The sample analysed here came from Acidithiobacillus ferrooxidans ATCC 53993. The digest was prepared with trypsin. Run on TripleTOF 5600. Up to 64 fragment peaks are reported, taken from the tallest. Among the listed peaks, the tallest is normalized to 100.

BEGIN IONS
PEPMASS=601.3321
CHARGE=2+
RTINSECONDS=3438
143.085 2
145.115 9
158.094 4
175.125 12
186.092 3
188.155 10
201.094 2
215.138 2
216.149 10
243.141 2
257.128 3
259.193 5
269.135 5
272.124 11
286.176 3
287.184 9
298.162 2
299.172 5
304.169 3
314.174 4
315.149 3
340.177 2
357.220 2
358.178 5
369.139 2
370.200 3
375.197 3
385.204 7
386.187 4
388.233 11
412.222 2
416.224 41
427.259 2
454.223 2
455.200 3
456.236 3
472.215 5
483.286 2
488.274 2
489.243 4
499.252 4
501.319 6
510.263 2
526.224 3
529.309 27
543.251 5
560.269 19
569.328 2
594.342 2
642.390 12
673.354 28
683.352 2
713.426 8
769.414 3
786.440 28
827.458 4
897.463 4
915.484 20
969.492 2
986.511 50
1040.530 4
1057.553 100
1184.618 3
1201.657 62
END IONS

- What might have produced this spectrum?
  (itraq4)-AAEIIANAER - 99%

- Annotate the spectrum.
  y1-NH3: 158.094
a1: 188.155
b1: 216.149
a2: 259.193
y5-NH3^2: 272.124
b2: 287.184
internal-IAN: 299.172
y3-NH3: 358.178
y3: 375.197
y7-NH3^2: 385.204
a3: 388.233
b3: 416.224
y4-NH3: 472.215
y4: 489.243
b4: 529.309
y5-NH3: 543.251
y5: 560.269
b5: 642.390
y6: 673.354
b6: 713.426
y7-NH3: 769.414
y7: 786.440
b7: 827.458
y8-H2O: 897.463
y8: 915.484
y9-NH3: 969.492
y9: 986.511
p: 1201.657

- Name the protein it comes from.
  ATP synthase subunit b (atpF, B5ER46), residues 75 to 84.

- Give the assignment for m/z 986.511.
  m/z 986.511 is y9: the last 9 residues (AEIIANAER), charge 1+.

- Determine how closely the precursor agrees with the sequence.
  The error is -7.3 ppm relative to the theoretical m/z of 601.3365.

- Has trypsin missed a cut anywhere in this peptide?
  No missed sites.